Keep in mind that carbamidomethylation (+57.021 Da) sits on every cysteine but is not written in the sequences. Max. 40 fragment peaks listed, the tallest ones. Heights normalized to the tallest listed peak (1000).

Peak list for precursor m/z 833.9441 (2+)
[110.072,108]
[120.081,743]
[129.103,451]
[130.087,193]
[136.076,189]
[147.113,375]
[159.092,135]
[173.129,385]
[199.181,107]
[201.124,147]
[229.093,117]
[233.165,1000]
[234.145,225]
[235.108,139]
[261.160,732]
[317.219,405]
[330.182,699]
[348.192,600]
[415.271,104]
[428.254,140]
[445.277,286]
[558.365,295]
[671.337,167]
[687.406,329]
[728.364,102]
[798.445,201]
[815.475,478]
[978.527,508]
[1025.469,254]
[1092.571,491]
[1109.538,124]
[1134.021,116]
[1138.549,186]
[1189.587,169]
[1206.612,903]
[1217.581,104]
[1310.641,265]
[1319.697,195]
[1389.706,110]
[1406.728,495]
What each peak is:
233.165: a(2)
1206.612: y(10)
120.081: imm F
261.160: b(2)
330.182: b(3)-H2O
348.192: b(3)
978.527: y(8)
1406.728: y(12)
1092.571: y(9)
129.103: y(1)-H2O
317.219: y(3)
173.129: int. SI-CO
147.113: y(1)
687.406: y(6)
558.365: y(5)
445.277: y(4)
1319.697: y(11)
130.087: y(1)-NH3
136.076: imm Y
1189.587: y(10)-NH3
201.124: int. SI
428.254: y(4)-NH3
235.108: int. FS
1109.538: b(9)
229.093: int. NN
Proposed peptide: LFSINNYQELQGLK (prob. 99%)
Modifications: none; Chemical formula: C76H119N19O23; Explained intensity: 79%; Bonds covered: 10 of 13; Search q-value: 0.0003; Residues the ladder does not order: L1-F2, Y7-Q8, G12-L13

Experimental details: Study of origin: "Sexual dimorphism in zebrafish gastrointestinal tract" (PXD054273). Derived from Danio rerio. Experimental condition: material: gastrointestinal tract. Proteolysis: trypsin. Data were collected with HCD fragmentation on Q Exactive HF.